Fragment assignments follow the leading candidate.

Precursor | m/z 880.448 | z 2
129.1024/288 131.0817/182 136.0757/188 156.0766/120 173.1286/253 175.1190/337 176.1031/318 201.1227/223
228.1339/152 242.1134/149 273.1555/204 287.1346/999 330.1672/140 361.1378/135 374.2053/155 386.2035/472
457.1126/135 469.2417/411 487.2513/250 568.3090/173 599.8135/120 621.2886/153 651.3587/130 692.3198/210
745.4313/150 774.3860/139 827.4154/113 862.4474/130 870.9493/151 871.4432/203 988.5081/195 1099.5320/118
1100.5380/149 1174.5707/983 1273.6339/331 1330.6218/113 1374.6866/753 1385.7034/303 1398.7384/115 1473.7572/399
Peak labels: 175.1190 y1; 988.5081 y9; 1174.5707 y11; 1273.6339 y12; 1374.6866 y13; 1473.7572 y14; 287.1346 b2; 386.2035 b3; 487.2513 b4; 1099.5320 y10-H2O; 469.2417 b4-H2O; 568.3090 b5-H2O; 131.0817 a1; 871.4432 precursor-H2O²⁺; 173.1286 internal VT-CO; 201.1227 internal VT; 228.1339 internal QV; 330.1672 internal IES; 1100.5380 y10-H2O M+1
Likeliest peptide: (cam)-TQVTVGENEGIESALR
Probability: 35%
Measured neutral mass: 1758.881 Da

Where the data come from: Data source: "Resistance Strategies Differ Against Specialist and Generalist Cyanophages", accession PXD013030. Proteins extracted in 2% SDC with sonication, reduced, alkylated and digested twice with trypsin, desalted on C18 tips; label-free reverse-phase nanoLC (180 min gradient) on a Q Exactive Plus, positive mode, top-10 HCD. Sample conditions: organism: Synechococcus; treatment: cyanophage infection. Enzyme: trypsin. The peptide ions were fragmented by HCD.